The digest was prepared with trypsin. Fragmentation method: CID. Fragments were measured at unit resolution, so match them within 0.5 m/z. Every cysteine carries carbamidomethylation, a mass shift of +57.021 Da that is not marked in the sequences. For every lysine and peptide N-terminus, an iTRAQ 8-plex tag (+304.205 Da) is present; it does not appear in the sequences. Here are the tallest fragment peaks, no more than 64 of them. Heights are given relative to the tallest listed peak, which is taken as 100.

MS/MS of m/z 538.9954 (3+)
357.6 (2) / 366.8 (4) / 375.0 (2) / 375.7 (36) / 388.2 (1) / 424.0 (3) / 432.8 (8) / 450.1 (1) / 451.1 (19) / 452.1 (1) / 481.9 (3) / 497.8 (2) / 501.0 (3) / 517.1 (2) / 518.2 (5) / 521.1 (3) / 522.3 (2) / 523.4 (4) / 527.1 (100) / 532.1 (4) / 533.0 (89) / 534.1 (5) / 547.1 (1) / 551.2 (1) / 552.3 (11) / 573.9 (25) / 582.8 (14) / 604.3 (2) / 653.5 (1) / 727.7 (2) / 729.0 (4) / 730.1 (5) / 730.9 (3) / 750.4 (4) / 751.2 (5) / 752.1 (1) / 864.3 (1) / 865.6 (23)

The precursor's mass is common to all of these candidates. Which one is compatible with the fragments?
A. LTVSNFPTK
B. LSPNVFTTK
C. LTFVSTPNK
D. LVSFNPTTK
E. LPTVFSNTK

The answer is D, LVSFNPTTK.

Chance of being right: 0.99
Ion assignments: 375.7 y4²⁺; 432.8 y5²⁺; 451.1 y1; 452.1 y1 iso1; 481.9 b6²⁺; 517.1 b2; 523.4 b7-H2O²⁺; 552.3 y2; 573.9 b8-H2O²⁺; 582.8 b8²⁺; 604.3 b3; 750.4 y4; 751.2 b4; 752.1 b4 iso1; 865.6 b5